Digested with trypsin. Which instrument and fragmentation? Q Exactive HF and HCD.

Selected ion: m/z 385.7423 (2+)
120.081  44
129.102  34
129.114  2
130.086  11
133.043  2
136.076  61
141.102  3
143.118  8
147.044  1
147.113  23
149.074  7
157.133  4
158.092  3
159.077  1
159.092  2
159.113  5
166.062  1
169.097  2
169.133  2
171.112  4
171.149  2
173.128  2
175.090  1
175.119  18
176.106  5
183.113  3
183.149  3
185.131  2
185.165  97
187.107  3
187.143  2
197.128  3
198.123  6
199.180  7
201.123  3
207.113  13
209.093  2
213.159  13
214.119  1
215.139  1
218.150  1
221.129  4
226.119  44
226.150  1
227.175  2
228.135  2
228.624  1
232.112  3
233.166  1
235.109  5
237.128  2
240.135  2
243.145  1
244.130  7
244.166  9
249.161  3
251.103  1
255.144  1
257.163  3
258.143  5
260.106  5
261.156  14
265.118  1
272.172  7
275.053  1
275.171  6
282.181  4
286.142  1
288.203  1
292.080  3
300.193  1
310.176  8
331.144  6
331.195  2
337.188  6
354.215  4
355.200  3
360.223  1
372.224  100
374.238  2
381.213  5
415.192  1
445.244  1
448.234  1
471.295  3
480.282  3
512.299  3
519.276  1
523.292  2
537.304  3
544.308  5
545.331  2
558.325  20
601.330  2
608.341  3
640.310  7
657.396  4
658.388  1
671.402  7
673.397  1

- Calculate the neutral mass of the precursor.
  It is 769.470 Da, since (m/z − 1.00728) × 2 gives that value.

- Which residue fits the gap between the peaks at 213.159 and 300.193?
  The peaks are 87.034 apart, matching serine (S) with residue mass 87.032.

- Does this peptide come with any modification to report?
  No, there is none to report.

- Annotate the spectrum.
  147.113 [y(1) +K], 275.171 [y(2) +Q], 372.224 [y(3) +P], 471.295 [y(4) +V], 558.325 [y(5) +S], 671.402 [y(6) +I], 213.159 [b(2) +VI], 300.193 [b(3) +S], 129.102 [y(1)-H2O], 130.086 [y(1)-NH3], 258.143 [y(2)-NH3], 354.215 [y(3)-H2O], 355.200 [y(3)-NH3], 282.181 [b(3)-H2O], 185.165 [a(2)]

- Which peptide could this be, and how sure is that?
  VISVPQK
ID confidence: 99%

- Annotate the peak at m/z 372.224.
  Identity of m/z 372.224: y(3) - the last 3 residues (PQK), charge 1+.

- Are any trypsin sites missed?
  Missed cleavages: none.